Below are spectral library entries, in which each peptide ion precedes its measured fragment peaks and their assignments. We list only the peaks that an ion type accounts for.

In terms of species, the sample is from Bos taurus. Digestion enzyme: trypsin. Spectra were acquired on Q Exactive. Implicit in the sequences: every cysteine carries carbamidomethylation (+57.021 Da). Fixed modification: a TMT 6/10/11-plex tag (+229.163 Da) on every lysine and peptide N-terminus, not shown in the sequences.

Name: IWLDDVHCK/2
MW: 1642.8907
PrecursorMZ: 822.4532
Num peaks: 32
110.07 24 immonium H
133.04 1 immonium C(cam)
159.09 3 immonium W
230.17 100 tag ion
272.18 1 internal WL-28
298.10 2 internal HC
300.17 1 internal WL
315.26 23 a1
343.25 32 b1
376.28 21 y1
501.34 2 a2
529.33 13 b2
530.22 1 internal WLDD
536.31 21 y2
614.42 2 a3
642.42 5 b3
651.32 3 y8^2+
673.37 16 y3
757.45 10 b4
772.43 15 y4
813.45 3 prec-18^2+
813.94 2 prec-17^2+
872.47 26 b5
887.46 9 y5
943.54 1 a6
971.54 8 b6
1002.48 7 y6
1097.55 1 y7-18
1108.60 4 b7
1115.57 6 y7
1268.62 2 b8
1301.65 10 y8
Confidence: confident

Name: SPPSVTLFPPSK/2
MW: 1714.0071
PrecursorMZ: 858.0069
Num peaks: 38
120.08 12 immonium F
167.08 3 internal PS-18
173.13 3 internal VT-28
185.09 4 internal PS
187.14 3 internal TL-28
195.11 4 internal PP
197.13 4 internal TL-18
201.12 2 internal VT
215.14 5 internal TL
230.17 97 tag ion
266.15 3 internal PSV-18
282.14 9 internal PPS
284.16 2 internal PSV
289.21 15 a1
317.20 34 b1
376.28 29 y1
381.21 8 internal PPSV
385.21 3 internal PSVT
463.31 5 y2
482.26 7 internal PPSVT
560.36 18 y3
595.35 7 internal PPSVTL
598.34 6 b4
639.40 2 y4-18
657.41 100 y4
669.42 5 a5
697.41 8 b5
699.91 23 y11^2+
780.45 3 b6-18
798.46 10 b6
804.48 18 y5
849.00 4 prec-18^2+
893.54 3 b7-18
911.54 12 b7
1018.61 5 y7
1030.62 4 a8
1058.61 17 b8
1398.83 5 y11
Confidence: fairly confident

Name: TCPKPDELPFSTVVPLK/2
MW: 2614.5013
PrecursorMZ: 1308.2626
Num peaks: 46
217.13 2 internal PF-28
230.17 61 tag ion
245.13 2 internal PF
303.22 2 a1
331.22 7 b1
332.16 3 internal PFS
376.28 37 y1
433.21 1 internal PFST
455.21 1 internal PDEL
455.32 2 internal PK
463.25 4 a2
489.36 3 y2
491.25 10 b2
586.41 100 y3
615.35 2 internal CPK
631.34 2 internal PFSTVV
667.40 2 internal PKPD
685.48 15 y4
700.38 7 b8^2+
748.91 1 b9^2+
784.55 3 y5
796.44 2 internal PKPDE
822.44 3 b10^2+
856.95 3 b11-18^2+
865.97 3 b11^2+
907.48 10 b12-18^2+
909.52 4 internal PKPDEL
916.48 5 b12^2+
917.57 9 a4
945.56 20 b4
957.01 5 b13-18^2+
966.02 7 b13^2+
1015.55 12 b14^2+
1063.14 7 y15^2+
1143.16 3 y16^2+
1157.64 17 b6
1216.76 8 y9
1258.68 3 a7
1286.69 12 b7
1299.26 5 prec-18^2+
1299.75 6 prec-17^2+
1371.76 4 a8
1399.77 13 b8
1458.87 4 y11
1643.87 2 b10
1931.01 2 b13
Confidence: confident

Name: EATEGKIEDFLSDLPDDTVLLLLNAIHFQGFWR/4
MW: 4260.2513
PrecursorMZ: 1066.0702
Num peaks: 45
101.07 7 immonium Q
102.06 6 immonium E
110.07 38 immonium H
120.08 43 immonium F
159.09 38 immonium W
173.13 7 internal LS-28
175.12 17 y1
185.09 9 internal PD-28
199.18 8 internal LL-28
201.12 10 internal LS
213.09 14 internal PD
227.18 11 internal LL
228.13 7 internal LN
230.17 60 tag ion
328.11 32 internal PDD
359.21 8 b1
429.16 15 internal PDDT
489.24 12 y7^2+
565.28 9 y4
594.35 8 b7^2+
638.32 6 y10^2+
658.88 10 b8^2+
660.34 7 b4
693.34 12 y5
716.39 43 b9^2+
789.93 22 b10^2+
840.41 26 y6
846.46 25 b11^2+
889.98 10 b12^2+
938.48 7 b13-18^2+
947.49 100 b13^2+
977.47 33 y7
1004.04 93 b14^2+
1090.56 17 y8
1161.60 16 y9
1167.60 13 b17^2+
1209.12 21 b18-18^2+
1218.12 17 b18^2+
1258.61 8 y10-17
1259.62 8 y10-17 isotope
1267.67 12 b19^2+
1275.64 37 y10
1324.18 10 b20^2+
1388.73 26 y11
1501.81 20 y12
Confidence: confident